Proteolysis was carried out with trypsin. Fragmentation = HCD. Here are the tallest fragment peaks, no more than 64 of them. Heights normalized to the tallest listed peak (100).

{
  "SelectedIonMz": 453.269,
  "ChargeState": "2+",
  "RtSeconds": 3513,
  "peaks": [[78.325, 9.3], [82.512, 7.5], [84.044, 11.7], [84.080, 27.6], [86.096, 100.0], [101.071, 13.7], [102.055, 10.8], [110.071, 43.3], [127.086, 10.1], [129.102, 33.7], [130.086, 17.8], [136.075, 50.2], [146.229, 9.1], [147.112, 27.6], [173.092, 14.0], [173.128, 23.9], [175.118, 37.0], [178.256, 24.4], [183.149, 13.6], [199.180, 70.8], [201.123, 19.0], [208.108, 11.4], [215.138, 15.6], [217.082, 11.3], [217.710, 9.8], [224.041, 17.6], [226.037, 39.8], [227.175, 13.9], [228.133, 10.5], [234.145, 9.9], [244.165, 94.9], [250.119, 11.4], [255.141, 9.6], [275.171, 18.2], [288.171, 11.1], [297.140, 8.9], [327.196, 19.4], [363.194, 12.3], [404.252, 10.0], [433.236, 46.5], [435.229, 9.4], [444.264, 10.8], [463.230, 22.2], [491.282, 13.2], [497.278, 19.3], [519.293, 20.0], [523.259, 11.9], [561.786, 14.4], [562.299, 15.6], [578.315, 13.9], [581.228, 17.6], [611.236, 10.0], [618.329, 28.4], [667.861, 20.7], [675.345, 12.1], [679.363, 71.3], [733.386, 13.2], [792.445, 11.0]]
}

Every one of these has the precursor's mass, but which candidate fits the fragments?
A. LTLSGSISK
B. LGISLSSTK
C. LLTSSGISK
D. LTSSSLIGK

Answer C: LLTSSGISK. Count the b and y ions that match: 6 for A, 2 for B, 8 for C and 3 for D.

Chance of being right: 0.99
Fragment annotation: 86.096 is immonium L/I | 679.363 is y7 | 199.180 is a2 | 129.102 is y1-H2O | 84.080 is immonium K-NH3 | 147.112 is y1 | 130.086 is y1-NH3 | 227.175 is b2 | 578.315 is y6 | 491.282 is y5 | 792.445 is y8 | 444.264 is precursor-H2O^2+ | 404.252 is y4 | 234.145 is y2